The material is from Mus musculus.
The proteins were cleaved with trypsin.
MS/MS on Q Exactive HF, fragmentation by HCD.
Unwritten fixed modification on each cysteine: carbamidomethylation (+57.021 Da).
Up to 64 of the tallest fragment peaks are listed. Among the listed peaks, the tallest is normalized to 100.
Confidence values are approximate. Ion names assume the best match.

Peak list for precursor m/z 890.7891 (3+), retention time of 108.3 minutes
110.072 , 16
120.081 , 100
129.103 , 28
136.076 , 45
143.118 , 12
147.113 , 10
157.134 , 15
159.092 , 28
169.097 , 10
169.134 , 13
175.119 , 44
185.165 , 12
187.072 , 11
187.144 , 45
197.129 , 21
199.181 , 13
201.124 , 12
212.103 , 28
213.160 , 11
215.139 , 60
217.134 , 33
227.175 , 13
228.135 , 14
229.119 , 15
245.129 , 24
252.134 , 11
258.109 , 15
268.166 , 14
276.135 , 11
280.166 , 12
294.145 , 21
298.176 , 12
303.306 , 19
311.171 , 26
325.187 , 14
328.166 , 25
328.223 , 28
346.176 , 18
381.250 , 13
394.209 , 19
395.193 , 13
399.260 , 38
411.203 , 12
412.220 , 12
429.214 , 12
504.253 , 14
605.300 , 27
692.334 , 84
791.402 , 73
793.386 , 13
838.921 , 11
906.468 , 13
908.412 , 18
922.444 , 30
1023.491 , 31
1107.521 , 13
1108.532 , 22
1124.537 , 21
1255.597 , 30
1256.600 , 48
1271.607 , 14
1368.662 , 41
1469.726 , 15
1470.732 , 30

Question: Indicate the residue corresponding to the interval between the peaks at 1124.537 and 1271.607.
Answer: The interval measures 147.070 and matches phenylalanine (F), residue mass 147.068.

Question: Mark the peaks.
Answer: immonium F at 120.081 | immonium W at 159.092 | internal AP at 169.097 | y1 at 175.119 | a2 at 187.144 | b2-H2O at 197.129 | internal LL-CO at 199.181 | b2 at 215.139 | internal PF-CO at 217.134 | internal LL at 227.175 | internal IGG at 228.135 | internal PF at 245.129 | y5-H2O++ at 294.145 | internal PFT-H2O at 328.166 | b3 at 328.223 | internal PFT at 346.176 | b4-H2O at 381.250 | b4 at 399.260 | y4 at 504.253 | y5 at 605.300 | y6 at 692.334 | y7 at 791.402 | y8 at 922.444 | y9 at 1023.491 | y10-NH3 at 1107.521 | y10 at 1124.537 | y11 at 1271.607 | y12 at 1368.662

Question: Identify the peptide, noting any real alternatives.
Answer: TLLAIGGWNFGTAPFTTMVSTSQNR (firm)

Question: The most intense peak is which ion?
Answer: m/z 120.081 = immonium F; the immonium ion of phenylalanine.

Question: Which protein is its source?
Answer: Acidic mammalian chitinase (Chia, Q91XA9), residues 92 to 116 (shared; other genes: 1).

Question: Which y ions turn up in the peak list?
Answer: y1, y4, y5, y6, y7, y8, y9, y10, y11 and y12.